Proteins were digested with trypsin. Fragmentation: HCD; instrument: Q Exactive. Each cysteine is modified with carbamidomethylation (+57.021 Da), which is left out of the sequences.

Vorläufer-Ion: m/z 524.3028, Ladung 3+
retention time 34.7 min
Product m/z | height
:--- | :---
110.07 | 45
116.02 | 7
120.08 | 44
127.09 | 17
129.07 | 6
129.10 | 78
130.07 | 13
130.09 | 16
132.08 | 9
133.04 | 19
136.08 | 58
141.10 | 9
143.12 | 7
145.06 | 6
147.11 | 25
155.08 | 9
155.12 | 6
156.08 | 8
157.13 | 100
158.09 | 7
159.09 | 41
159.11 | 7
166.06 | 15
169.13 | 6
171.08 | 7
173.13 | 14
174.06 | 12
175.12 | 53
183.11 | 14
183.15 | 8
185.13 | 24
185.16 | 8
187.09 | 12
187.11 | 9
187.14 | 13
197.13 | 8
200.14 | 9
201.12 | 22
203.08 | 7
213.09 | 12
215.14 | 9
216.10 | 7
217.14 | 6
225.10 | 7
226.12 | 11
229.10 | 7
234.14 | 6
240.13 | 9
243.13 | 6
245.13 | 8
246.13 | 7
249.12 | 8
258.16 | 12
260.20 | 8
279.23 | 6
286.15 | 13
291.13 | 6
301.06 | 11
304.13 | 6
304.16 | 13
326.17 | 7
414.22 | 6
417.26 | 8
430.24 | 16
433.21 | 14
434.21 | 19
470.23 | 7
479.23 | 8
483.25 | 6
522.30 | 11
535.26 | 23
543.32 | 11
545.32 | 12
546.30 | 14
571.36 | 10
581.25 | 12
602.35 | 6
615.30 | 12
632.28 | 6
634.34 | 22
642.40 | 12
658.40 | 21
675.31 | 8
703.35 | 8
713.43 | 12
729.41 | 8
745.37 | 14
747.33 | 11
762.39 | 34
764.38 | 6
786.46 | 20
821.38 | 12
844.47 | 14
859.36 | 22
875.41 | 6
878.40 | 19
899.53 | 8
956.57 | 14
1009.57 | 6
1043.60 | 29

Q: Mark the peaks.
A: 175.12 = y1, 417.26 = y3, 545.32 = y4, 658.40 = y5, 786.46 = y6, 956.57 = y8, 1043.60 = y9, 522.30 = y9(2+), 185.13 = b2, 158.09 = y1-NH3, 1009.57 = b10-NH3, 157.13 = a2

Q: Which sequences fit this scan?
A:
#1 AIETLSGLQLQNKR (high, 99%)